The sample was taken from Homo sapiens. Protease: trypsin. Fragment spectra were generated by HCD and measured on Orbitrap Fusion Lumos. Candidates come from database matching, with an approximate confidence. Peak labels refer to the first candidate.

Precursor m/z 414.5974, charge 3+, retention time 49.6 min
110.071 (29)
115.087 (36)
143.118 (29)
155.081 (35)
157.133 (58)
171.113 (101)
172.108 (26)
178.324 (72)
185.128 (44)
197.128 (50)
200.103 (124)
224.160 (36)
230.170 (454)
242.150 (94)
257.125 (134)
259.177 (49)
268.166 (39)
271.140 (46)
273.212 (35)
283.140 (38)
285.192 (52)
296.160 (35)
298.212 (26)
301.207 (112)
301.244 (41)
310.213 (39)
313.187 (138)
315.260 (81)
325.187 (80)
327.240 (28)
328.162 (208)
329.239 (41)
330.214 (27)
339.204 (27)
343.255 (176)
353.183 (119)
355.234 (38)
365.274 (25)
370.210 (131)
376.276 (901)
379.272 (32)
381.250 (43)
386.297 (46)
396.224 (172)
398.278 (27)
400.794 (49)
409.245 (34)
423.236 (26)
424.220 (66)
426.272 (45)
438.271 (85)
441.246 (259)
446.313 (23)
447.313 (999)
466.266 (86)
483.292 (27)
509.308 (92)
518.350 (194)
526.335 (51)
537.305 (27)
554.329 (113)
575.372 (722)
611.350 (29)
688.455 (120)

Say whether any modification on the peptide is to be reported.
Yes (a TMT 6/10/11-plex tag on K11).

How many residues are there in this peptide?
Residues: 11.

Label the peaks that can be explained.
376.276 = y1, 447.313 = y2, 224.160 = y2^2+, 518.350 = y3, 575.372 = y4, 688.455 = y5, 171.113 = b2, 242.150 = b3, 370.210 = b4, 441.246 = b5, 554.329 = b6, 353.183 = b4-NH3, 423.236 = b5-H2O, 424.220 = b5-NH3, 537.305 = b6-NH3, 143.118 = a2, 526.335 = a6, 157.133 = int AL-CO, 172.108 = int AQ-CO, 185.128 = int AL, 200.103 = int AQ, 257.125 = int GAQ, 271.140 = int AQA, 298.212 = int ALL, 313.187 = int QAL, 328.162 = int GAQA, 355.234 = int ALLG, 426.272 = int QALL, 230.170 = tag ion

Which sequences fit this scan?
LGAQALLGAAK(tmt)
How sure: near certain
Also possible: none in contention

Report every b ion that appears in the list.
b2, b3, b4, b5 and b6.